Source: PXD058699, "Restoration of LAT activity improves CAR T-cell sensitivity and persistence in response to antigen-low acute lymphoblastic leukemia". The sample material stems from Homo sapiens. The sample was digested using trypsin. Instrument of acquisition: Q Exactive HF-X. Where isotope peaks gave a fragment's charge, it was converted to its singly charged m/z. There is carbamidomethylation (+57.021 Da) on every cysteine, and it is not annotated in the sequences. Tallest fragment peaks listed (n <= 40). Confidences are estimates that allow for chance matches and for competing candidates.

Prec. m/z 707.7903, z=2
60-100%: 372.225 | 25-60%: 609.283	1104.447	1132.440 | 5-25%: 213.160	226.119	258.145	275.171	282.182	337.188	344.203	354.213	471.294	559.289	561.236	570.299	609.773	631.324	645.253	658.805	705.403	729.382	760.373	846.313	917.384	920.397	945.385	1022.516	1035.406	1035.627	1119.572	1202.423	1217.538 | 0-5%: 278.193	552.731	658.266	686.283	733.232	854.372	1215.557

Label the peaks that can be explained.
275.17,y2
372.23,y3
471.29,y4
631.32,y5
760.37,y6
920.40,y7
1202.42,y9
213.16,b2
258.15,y2-NH3
354.21,y3-H2O
1104.45,y9-H3PO4
552.73,y9-H3PO4++
1217.54,y10-H3PO4
282.18,b3-H3PO4
686.28,b6-H3PO4
846.31,b7-H3PO4
945.39,b8-H3PO4
658.81,precursor-H3PO4++
226.12,PQ internal

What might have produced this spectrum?
VIS(ph)DCECVPQK
How sure: firm
Not ruled out: none in contention